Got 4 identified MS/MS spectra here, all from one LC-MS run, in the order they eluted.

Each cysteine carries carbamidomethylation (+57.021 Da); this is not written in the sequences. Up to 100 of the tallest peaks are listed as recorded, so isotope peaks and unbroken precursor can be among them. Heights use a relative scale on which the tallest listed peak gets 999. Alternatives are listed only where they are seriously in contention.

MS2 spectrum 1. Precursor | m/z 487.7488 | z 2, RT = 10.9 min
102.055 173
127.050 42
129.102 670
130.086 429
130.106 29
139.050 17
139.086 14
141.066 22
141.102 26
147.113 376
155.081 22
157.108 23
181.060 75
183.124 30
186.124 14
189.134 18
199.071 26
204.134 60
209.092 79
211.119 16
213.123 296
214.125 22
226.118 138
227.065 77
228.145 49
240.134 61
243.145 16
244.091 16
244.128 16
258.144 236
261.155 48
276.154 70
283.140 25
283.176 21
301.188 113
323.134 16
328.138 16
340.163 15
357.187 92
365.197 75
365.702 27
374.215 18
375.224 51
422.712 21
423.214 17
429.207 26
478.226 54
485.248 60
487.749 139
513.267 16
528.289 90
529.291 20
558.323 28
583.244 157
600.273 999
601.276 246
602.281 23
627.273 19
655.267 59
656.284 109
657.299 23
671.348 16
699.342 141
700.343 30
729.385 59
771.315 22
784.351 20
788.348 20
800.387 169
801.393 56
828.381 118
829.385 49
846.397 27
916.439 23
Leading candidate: RAEQDVEK
P(correct): 98%
Modified residues: none
Theoretical neutral mass: 973.4829 Da
Explained intensity: 68%
Marked peaks: 147.113 y1, 276.154 y2, 375.224 y3, 228.145 b2, 357.187 b3, 485.248 b4, 600.273 b5, 699.342 b6, 828.381 b7, 129.102 y1-H2O, 130.086 y1-NH3, 258.144 y2-H2O, 211.119 b2-NH3, 340.163 b3-NH3, 583.244 b5-NH3, 671.348 a6, 800.387 a7, 487.749 precursor^2, 244.091 internal QD, 102.055 E immonium, 130.106 y1-H2O 13C, 601.276 b5 13C, 602.281 b5 13C2, 700.343 b6 13C, 801.393 a7 13C, 829.385 b7 13C

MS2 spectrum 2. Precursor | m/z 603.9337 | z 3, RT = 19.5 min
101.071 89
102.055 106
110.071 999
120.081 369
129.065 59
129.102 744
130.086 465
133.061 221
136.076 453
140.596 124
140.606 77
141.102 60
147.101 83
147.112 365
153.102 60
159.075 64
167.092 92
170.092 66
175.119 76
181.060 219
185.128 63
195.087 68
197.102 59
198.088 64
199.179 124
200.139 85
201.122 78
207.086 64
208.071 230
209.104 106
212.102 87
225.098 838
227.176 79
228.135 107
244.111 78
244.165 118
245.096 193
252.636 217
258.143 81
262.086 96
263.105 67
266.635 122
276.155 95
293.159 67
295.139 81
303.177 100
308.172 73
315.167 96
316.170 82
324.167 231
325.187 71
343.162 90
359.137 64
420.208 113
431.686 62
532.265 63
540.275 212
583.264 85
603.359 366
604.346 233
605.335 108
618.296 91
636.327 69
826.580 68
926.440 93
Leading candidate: SHVAHM[Oxidation]TQGDFYGSEK
P(correct): 90%
Modified residues: oxidation on M6
Theoretical neutral mass: 1808.7788 Da
Explained intensity: 53%
Marked peaks: 147.112 y1, 276.155 y2, 420.208 y4, 225.098 b2, 324.167 b3, 532.265 b5, 266.635 b5^2, 129.102 y1-H2O, 130.086 y1-NH3, 258.143 y2-H2O, 207.086 b2-H2O, 197.102 a2, 209.104 internal AH, 263.105 internal DF, 308.172 internal HVA, 101.071 Q immonium, 102.055 E immonium, 110.071 H immonium, 120.081 F immonium, 136.076 Y immonium

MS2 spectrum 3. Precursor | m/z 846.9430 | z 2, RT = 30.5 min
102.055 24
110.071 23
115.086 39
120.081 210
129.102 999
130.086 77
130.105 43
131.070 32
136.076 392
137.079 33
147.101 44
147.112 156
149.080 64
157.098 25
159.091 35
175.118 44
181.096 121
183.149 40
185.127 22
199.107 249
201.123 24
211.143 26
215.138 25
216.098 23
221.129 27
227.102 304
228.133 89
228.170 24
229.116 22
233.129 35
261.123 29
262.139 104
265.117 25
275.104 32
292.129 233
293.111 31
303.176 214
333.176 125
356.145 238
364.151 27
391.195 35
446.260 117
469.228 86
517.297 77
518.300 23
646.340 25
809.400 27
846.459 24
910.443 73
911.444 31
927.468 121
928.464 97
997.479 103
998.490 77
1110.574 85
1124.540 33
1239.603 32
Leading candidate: VKPEELSTYEALADK
P(correct): 90%
Modified residues: none
Theoretical neutral mass: 1691.8618 Da
Explained intensity: 56%
Marked peaks: 147.112 y1, 262.139 y2, 333.176 y3, 446.260 y4, 517.297 y5, 646.340 y6, 809.400 y7, 910.443 y8, 997.479 y9, 1110.574 y10, 1239.603 y11, 228.170 b2, 129.102 y1-H2O, 130.086 y1-NH3, 211.143 b2-NH3, 356.145 internal PEE, 364.151 internal YEA, 469.228 internal PEEL, 102.055 E immonium, 136.076 Y immonium, 130.105 y1-H2O 13C, 137.079 Y immonium 13C, 518.300 y5 13C, 911.444 y8 13C, 998.490 y9 13C

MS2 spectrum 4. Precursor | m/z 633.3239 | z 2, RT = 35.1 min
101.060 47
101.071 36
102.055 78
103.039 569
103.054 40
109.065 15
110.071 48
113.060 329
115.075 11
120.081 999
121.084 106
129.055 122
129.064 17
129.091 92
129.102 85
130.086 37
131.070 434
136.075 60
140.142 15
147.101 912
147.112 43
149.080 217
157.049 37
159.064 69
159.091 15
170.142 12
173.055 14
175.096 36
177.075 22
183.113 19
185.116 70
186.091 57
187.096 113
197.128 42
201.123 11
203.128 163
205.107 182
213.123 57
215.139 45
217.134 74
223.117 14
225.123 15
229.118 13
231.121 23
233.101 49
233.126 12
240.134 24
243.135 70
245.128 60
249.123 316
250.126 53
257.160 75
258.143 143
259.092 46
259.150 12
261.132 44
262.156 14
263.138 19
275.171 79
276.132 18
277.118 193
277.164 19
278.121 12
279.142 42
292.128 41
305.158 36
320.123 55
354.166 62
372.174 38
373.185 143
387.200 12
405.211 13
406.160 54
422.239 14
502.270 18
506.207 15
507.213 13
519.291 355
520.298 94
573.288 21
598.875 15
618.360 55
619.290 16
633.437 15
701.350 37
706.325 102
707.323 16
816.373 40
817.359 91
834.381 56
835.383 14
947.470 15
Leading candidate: FEELEVPFQK
P(correct): 99%
Modified residues: none
Theoretical neutral mass: 1264.6340 Da
Explained intensity: 38%
Marked peaks: 147.112 y1, 275.171 y2, 422.239 y3, 519.291 y4, 618.360 y5, 277.118 b2, 406.160 b3, 129.102 y1-H2O, 130.086 y1-NH3, 257.160 y2-H2O, 258.143 y2-NH3, 405.211 y3-NH3, 502.270 y4-NH3, 249.123 a2, 354.166 internal EEL-H2O, 372.174 internal EEL, 373.185 internal PFQ, 101.071 Q immonium, 102.055 E immonium, 120.081 F immonium, 121.084 F immonium 13C, 250.126 a2 13C, 278.121 b2 13C, 520.298 y4 13C

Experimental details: The digest was prepared with trypsin. Acquisition: HCD on Q Exactive.